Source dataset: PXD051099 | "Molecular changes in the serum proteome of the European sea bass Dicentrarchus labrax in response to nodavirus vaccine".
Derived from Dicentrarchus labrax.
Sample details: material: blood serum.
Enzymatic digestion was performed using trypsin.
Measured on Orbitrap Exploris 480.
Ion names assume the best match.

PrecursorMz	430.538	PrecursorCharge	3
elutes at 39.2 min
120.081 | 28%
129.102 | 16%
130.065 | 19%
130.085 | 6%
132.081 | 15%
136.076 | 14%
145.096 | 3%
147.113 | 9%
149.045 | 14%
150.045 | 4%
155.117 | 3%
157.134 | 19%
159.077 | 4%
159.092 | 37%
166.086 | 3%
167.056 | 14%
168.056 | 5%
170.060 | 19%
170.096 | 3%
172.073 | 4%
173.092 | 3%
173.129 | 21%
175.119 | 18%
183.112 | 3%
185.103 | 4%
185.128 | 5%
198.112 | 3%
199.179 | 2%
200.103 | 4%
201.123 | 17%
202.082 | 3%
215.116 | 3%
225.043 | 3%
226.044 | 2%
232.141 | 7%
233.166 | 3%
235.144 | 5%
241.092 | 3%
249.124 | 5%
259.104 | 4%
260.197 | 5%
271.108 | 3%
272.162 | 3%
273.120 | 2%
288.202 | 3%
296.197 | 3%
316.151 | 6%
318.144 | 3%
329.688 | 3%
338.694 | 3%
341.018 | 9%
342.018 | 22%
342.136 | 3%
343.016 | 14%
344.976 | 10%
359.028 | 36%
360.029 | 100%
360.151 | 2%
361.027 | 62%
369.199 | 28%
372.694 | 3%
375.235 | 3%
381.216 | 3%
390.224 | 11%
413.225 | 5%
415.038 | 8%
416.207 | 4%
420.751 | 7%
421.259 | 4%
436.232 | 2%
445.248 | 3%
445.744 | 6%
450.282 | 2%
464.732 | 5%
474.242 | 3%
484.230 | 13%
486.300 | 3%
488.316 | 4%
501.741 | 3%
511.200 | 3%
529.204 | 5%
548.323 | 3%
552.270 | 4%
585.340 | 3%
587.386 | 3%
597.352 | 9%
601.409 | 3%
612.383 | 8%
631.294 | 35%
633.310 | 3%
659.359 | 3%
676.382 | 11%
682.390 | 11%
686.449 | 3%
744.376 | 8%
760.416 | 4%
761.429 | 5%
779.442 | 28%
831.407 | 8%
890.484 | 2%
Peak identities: 120.081 -> F immonium; 159.092 -> W immonium; 175.119 -> y1; 185.103 -> y3++; 215.116 -> y2-NH3; 232.141 -> y2; 241.092 -> internal-GNS-H2O; 259.104 -> internal-GNS; 273.120 -> internal-TGN; 316.151 -> y5++; 360.151 -> internal-TGNS; 369.199 -> y3; 372.694 -> y6++; 416.207 -> y7++; 484.230 -> y4; 501.741 -> y9++; 529.204 -> b5-NH3; 552.270 -> y10++; 631.294 -> y5; 744.376 -> y6; 831.407 -> y7
Assignment: WTGNSIFDHGR, almost certain
Molecular formula: C57H80N18O17 | Observed mass: 1288.592 Da | Order taken from the database: G3-N4